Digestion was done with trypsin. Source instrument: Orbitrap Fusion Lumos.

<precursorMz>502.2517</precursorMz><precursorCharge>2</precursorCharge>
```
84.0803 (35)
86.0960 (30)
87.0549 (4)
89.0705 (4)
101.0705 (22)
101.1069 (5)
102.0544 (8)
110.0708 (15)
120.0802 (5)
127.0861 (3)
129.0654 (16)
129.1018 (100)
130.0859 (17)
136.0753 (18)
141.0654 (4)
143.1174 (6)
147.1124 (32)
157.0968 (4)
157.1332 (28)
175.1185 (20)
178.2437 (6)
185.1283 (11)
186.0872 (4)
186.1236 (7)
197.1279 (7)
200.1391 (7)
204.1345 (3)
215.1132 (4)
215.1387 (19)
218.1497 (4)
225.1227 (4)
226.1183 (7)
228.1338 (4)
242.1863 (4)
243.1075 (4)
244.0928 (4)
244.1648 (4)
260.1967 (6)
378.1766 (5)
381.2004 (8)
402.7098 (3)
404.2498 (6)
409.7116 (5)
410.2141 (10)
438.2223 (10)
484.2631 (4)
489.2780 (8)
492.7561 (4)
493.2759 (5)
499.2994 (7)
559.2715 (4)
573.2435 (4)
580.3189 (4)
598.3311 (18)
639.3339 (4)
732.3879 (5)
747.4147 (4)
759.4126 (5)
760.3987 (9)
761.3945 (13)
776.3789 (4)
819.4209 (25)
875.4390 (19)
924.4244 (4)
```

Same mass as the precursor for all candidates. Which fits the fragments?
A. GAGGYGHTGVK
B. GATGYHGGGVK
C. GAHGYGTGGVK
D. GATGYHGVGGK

Candidate A.

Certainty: very strong, 99%
Labelled peaks: 84.08 (Imm-K-NH3), 101.07 (a2), 101.11 (Imm-K), 110.07 (Imm-H), 129.07 (b2), 129.10 (y1-H2O), 130.09 (y1-NH3), 136.08 (Imm-Y), 147.11 (y1), 186.09 (b3), 215.11 (a4), 243.11 (b4), 381.20 (y7++), 404.25 (y4), 409.71 (y8++), 438.22 (y9++), 580.32 (y6-H2O), 598.33 (y6), 761.39 (y7), 875.44 (y9)